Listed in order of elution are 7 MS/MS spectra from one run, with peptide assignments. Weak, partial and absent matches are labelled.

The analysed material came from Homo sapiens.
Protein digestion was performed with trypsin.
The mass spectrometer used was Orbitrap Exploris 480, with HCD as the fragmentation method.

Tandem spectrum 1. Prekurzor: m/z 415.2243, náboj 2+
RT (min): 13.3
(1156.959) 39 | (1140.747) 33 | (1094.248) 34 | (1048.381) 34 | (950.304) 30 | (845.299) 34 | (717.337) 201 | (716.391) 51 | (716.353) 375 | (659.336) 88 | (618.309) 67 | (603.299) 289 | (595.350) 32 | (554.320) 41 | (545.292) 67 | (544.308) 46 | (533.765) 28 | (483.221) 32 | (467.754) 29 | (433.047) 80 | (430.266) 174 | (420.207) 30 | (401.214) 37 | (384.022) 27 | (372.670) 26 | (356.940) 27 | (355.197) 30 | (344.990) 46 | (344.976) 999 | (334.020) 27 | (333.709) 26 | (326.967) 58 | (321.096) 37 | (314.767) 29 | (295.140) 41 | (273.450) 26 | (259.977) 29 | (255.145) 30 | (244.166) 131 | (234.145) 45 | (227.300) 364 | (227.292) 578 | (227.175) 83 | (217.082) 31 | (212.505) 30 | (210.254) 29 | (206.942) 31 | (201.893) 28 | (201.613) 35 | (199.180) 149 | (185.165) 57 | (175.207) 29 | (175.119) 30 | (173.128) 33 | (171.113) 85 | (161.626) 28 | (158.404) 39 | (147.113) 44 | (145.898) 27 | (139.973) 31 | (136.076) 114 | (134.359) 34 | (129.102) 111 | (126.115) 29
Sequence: LGN[+0.9840]NPVSK
Confidence: uncertain
Other contenders: LGNN[+0.9840]PVSK (uncertain)
Marked peaks, assuming the first:
ion	m/z
y1-H2O	129.102
y1	147.113
b2	171.113
y2	234.145
y4	430.266
y5	544.308
y6	659.336
y7	716.353

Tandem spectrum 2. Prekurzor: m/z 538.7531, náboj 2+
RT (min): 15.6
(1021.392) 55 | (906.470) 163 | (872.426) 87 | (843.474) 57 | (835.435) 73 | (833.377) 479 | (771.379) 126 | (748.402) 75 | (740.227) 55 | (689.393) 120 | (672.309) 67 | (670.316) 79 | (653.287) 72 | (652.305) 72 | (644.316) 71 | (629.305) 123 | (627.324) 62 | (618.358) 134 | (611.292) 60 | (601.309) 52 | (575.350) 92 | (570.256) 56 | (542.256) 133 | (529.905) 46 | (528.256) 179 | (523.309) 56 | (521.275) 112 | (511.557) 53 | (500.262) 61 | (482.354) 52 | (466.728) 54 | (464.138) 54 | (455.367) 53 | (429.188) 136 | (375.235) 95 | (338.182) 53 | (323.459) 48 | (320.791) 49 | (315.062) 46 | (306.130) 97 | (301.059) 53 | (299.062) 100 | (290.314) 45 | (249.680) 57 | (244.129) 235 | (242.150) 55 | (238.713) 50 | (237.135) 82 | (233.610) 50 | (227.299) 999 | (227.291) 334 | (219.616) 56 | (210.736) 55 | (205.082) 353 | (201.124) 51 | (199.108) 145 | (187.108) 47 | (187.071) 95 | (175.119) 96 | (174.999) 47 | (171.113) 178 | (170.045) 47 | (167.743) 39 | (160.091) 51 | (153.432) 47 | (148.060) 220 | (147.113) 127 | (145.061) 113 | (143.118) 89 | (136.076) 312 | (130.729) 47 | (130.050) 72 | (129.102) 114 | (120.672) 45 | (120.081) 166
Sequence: SGVYQHVTGE
Confidence: secure
Marked peaks:
ion	m/z
y1-H2O	130.050
imm(Y)	136.076
b2	145.061
y1	148.060
y2-H2O	187.071
y2	205.082
b3	244.129
y3	306.130
internal HVT	338.182
internal YQH	429.188
y8++	466.728
internal VYQH	528.256
y5	542.256
a6	644.316
y6-H2O	652.305
y6-NH3	653.287
y6	670.316
b6	672.309
b7	771.379
y7	833.377
b8	872.426

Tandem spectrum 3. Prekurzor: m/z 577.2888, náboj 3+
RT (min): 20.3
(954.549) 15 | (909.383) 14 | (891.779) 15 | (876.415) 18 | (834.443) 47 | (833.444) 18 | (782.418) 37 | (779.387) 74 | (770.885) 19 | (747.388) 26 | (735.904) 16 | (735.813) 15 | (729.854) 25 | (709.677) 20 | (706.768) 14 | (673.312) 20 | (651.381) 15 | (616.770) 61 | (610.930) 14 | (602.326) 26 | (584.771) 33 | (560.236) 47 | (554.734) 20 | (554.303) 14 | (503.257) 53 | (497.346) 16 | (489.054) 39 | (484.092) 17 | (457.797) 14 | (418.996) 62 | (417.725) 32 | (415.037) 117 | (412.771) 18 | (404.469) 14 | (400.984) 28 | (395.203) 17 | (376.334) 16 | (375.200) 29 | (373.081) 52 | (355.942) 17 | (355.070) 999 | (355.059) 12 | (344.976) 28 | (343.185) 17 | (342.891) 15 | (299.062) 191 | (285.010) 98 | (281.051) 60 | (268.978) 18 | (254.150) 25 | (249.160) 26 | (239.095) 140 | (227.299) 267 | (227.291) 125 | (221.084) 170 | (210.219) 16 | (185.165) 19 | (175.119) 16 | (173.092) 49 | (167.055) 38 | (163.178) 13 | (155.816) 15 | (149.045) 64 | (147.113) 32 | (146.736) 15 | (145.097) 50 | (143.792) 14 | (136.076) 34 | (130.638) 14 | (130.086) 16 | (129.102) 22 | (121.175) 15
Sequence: ATVILHSGSDM[+15.9949]VQAER
Confidence: favoured
Other contenders: ATVILH[+15.9949]SGSDMVQAER (outside chance)
Marked peaks, assuming the first:
ion	m/z
a2	145.097
b2	173.092
y1	175.119
b3-H2O	254.150
y3	375.200
y4	503.257
y11-CH4SO++	584.771
y5	602.326
y11++	616.770
y12++	673.312
y13++	729.854
y14-CH4SO++	747.388
y14++	779.387

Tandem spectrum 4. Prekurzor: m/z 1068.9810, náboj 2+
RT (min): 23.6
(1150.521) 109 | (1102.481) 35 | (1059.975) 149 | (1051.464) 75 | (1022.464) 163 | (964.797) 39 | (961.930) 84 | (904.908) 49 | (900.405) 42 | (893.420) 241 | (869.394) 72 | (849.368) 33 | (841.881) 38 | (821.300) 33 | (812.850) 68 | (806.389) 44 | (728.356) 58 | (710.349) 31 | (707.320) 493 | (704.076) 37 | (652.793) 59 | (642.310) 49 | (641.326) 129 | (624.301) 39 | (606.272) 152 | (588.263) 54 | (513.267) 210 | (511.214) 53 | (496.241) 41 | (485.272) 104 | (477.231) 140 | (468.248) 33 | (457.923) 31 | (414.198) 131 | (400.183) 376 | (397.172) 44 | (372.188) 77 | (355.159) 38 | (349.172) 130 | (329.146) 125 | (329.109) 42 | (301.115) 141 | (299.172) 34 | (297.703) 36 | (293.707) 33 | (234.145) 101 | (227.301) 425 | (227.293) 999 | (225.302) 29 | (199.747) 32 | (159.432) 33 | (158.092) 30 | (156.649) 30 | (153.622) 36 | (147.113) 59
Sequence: VDNALQSGN[+0.9840]SQESVTEQDSK
Confidence: probable
Marked peaks:
ion	m/z
y1	147.113
y2	234.145
internal NAL	299.172
internal DNA	301.115
b3	329.146
y3	349.172
a4	372.188
b4	400.183
internal DNAL	414.198
y4	477.231
a5	485.272
b5-NH3	496.241
b5	513.267
y5-H2O	588.263
y5	606.272
b6-NH3	624.301
b6	641.326
y6	707.320
b7-H2O	710.349
b7	728.356
y7	806.389
y15++	812.850
y16++	869.394
y8	893.420
b9	900.405
y17++	904.908
y18++	961.930
y9	1022.464
prec-H2O++	1059.975
y10	1150.521

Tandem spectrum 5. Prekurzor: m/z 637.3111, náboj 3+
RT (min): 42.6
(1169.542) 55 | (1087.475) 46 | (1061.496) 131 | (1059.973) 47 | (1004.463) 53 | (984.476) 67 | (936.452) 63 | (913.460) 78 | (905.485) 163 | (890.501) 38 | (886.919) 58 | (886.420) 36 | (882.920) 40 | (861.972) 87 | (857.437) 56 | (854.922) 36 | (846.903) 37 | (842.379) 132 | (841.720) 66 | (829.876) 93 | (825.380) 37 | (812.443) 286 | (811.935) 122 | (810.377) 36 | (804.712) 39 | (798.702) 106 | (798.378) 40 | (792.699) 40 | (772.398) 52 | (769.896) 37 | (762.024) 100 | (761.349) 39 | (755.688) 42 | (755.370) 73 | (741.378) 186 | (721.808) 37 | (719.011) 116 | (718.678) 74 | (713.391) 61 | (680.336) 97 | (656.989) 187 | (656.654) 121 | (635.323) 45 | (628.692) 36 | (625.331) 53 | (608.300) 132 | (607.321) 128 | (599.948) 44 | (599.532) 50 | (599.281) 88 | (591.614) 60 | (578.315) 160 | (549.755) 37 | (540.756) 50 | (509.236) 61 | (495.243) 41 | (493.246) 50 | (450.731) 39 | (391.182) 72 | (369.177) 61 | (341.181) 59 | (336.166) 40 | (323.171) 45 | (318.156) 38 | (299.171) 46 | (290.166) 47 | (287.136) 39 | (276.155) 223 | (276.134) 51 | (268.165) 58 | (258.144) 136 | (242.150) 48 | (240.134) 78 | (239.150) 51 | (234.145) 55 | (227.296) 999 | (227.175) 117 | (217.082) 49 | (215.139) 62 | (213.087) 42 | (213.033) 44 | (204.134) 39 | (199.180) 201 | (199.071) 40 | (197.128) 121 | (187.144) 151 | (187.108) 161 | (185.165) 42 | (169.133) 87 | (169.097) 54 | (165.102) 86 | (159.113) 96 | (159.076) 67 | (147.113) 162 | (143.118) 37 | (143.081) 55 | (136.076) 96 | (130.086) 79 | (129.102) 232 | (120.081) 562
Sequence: LLLQM[+15.9949]DSSATAYGSTVSK, carrying a sodium ion in place of a proton (+21.982 Da) at an undetermined site
Confidence: uncertain
Marked peaks:
ion	m/z
y1-H2O	129.102
y1-NH3	130.086
imm(Y)	136.076
y1	147.113
a2	199.180
b2	227.175
y2	234.145
y6	578.315
y14++	721.808
y7	741.378
y16-CH4SO++	810.377
y16++	842.379
y9	913.460
b11	1169.542

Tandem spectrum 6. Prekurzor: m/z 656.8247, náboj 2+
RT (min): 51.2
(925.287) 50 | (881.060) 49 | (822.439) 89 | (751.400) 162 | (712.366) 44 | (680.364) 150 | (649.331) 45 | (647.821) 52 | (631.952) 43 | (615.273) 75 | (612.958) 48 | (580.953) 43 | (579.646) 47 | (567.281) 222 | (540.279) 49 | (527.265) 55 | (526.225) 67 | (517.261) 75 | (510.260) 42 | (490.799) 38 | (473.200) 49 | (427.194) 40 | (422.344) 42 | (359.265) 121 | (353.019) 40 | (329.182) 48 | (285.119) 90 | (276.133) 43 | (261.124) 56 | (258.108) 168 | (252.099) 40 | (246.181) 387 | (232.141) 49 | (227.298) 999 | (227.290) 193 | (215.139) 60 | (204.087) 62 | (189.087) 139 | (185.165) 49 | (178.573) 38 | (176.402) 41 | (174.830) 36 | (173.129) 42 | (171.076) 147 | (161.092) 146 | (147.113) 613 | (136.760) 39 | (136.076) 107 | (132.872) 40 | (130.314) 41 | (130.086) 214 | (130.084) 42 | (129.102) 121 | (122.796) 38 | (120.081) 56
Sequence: STSGGTAALGC[+47.9847]LVK
Confidence: probable
Marked peaks:
ion	m/z
y1-H2O	129.102
y1-NH3	130.086
y1	147.113
a2	161.092
b2-H2O	171.076
b2	189.087
y2	246.181
b3-H2O	258.108
y3	359.265
b6-H2O	473.200
y4	510.260
y5	567.281
b8-H2O	615.273
prec-H2O++	647.821
y6	680.364
y7	751.400
y8	822.439

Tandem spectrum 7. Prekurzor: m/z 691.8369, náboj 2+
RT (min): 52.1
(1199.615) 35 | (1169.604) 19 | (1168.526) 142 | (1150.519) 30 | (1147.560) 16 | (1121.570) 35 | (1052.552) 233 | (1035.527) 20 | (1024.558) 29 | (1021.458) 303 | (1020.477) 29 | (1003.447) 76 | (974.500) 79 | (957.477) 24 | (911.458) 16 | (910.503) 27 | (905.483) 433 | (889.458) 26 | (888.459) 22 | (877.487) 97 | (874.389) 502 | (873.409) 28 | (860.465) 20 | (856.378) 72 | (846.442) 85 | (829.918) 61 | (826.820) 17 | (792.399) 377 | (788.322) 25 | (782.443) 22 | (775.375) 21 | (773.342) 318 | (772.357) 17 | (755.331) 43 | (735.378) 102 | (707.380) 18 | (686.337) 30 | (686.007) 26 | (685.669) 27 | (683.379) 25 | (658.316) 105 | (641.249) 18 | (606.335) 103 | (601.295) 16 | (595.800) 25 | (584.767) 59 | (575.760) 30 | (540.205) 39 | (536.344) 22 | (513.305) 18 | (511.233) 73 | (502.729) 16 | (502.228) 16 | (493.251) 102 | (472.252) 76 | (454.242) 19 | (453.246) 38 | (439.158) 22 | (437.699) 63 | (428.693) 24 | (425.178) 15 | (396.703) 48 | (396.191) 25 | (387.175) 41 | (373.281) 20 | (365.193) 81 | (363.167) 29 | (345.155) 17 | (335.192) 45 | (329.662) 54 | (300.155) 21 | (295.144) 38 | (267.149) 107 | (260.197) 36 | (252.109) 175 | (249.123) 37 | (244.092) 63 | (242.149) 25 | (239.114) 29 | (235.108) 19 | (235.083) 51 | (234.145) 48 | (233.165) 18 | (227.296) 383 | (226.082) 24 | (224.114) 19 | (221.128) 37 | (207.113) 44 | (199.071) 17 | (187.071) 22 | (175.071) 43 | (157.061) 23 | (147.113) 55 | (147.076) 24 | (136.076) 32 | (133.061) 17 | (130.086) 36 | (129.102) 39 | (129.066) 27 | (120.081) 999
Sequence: SSSFQYM[+15.9949]YLLK
Confidence: secure
Marked peaks:
ion	m/z
imm(F)	120.081
y1-H2O	129.102
y1-NH3	130.086
imm(Y)	136.076
a2	147.076
y1	147.113
b2-H2O	157.061
b2	175.071
b3-H2O	244.092
y2	260.197
internal SFQ-H2O	345.155
internal SFQ	363.167
y3	373.281
y4	536.344
y9-H2O++	595.800
y5	683.379
y6-CH4SO	782.443
y6	846.442
y7-CH4SO	910.503
y7-NH3	957.477
y7	974.500
y8	1121.570